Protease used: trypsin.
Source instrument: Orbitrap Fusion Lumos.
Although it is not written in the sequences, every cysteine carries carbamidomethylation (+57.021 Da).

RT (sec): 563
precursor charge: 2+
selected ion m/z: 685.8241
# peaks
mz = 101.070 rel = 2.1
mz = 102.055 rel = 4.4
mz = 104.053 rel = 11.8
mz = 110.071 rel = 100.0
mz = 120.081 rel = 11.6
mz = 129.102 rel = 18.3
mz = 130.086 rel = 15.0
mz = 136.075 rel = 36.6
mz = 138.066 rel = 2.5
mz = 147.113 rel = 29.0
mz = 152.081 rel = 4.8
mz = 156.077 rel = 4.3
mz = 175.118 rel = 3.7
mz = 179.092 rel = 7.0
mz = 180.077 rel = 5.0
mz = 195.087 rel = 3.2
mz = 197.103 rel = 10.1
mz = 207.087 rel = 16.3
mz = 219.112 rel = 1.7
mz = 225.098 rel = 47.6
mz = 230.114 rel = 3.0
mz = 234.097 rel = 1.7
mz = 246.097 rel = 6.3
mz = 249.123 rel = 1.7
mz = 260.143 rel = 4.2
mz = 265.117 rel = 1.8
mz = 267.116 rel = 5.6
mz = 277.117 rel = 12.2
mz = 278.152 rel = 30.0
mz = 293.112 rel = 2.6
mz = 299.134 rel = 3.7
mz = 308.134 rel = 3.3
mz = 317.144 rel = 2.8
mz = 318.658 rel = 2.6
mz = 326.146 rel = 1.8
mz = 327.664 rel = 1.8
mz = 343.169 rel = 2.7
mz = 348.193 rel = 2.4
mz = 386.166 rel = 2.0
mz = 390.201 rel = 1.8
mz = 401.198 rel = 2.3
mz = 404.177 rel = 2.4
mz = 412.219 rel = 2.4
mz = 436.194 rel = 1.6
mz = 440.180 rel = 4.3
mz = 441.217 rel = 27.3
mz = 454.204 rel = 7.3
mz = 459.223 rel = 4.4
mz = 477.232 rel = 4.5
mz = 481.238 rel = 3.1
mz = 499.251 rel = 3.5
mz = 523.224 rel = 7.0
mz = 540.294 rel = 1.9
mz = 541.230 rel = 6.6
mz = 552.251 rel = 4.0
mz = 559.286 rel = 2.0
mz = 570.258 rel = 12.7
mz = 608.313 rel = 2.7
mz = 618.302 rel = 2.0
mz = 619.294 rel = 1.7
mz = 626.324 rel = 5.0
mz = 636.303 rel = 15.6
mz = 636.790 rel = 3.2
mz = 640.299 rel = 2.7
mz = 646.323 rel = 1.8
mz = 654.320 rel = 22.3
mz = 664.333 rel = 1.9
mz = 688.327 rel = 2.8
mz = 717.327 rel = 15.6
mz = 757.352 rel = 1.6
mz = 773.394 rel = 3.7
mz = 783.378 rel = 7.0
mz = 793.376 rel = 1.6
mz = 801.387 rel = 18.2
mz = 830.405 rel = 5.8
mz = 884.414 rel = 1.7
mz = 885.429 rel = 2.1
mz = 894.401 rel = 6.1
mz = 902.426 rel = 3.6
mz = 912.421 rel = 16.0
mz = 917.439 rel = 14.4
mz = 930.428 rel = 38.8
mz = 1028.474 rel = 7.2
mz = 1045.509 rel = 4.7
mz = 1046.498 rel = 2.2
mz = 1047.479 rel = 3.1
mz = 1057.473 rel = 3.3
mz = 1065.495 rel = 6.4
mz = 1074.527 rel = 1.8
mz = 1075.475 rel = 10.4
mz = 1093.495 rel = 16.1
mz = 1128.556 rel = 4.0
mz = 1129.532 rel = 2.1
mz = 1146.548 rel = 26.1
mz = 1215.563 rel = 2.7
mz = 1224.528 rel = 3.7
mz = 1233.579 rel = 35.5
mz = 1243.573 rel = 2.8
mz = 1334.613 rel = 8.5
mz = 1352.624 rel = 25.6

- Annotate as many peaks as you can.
  147.11 is y1 | 278.15 is y2 | 441.22 is y3 | 570.26 is y4 | 717.33 is y5 | 830.41 is y6 | 917.44 is y7 | 459.22 is y7(2+) | 1045.51 is y8 | 1146.55 is y9 | 1233.58 is y10 | 225.10 is b2 | 326.15 is b3 | 454.20 is b4 | 541.23 is b5 | 654.32 is b6 | 327.66 is b6(2+) | 801.39 is b7 | 401.20 is b7(2+) | 930.43 is b8 | 1093.50 is b9 | 1224.53 is b10 | 129.10 is y1-H2O | 130.09 is y1-NH3 | 260.14 is y2-H2O | 552.25 is y4-H2O | 1028.47 is y8-NH3 | 1129.53 is y9-NH3 | 1215.56 is y10-H2O | 207.09 is b2-H2O | 308.13 is b3-H2O | 436.19 is b4-H2O | 523.22 is b5-H2O | 636.30 is b6-H2O | 318.66 is b6-H2O(2+) | 783.38 is b7-H2O | 912.42 is b8-H2O | 1075.48 is b9-H2O | 197.10 is a2 | 626.32 is a6 | 773.39 is a7 | 1065.50 is a9 | 230.11 is internal TQ | 249.12 is internal FE-CO | 265.12 is internal EY-CO | 277.12 is internal FE | 293.11 is internal EY | 299.13 is internal STQ-H2O | 317.14 is internal STQ | 348.19 is internal SLF | 390.20 is internal LFE | 404.18 is internal STQS | 440.18 is internal FEY | 477.23 is internal SLFE | 101.07 is imm(Q) | 102.06 is imm(E) | 104.05 is imm(M) | 110.07 is imm(H) | 120.08 is imm(F) | 136.08 is imm(Y)

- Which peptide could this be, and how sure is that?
  #1 HSTQSLFEYMK, very high, 99%

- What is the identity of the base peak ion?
  Identity of m/z 110.071: imm(H) - the immonium ion of histidine.